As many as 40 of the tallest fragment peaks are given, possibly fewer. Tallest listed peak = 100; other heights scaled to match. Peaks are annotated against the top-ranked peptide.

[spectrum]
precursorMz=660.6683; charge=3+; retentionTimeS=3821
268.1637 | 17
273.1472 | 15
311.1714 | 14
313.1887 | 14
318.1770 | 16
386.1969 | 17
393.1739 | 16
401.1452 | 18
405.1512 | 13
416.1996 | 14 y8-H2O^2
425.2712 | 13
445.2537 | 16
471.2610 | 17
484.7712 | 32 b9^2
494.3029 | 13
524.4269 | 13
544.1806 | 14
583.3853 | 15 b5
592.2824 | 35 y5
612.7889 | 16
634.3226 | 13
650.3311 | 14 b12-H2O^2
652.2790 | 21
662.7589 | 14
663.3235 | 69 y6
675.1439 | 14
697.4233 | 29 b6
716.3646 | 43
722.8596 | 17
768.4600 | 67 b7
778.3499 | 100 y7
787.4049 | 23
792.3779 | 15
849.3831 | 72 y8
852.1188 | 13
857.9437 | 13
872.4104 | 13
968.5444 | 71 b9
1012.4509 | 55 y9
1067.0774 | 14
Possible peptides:
1. KLEVLNAAEYADAMNTAR - 90%
Elemental formula: C84H138N24O29S | Monoisotopic mass: 1978.9782 Da | Explained intensity: 56% | Cleavages seen: 8 of 17 | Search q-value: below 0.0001 | Protein: TonB-linked outer membrane protein, SusC/RagA family (SAMN05444388_104335, A0A1M5MWP8) | Taxon: Flavobacterium johnsoniae | Observed mass: 1978.983 Da

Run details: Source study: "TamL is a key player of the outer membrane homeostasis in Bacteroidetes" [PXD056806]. Organism(s): Flavobacterium johnsoniae. Recorded for this sample: medium: CYE medium. The digest was prepared with trypsin. Recorded on timsTOF Pro.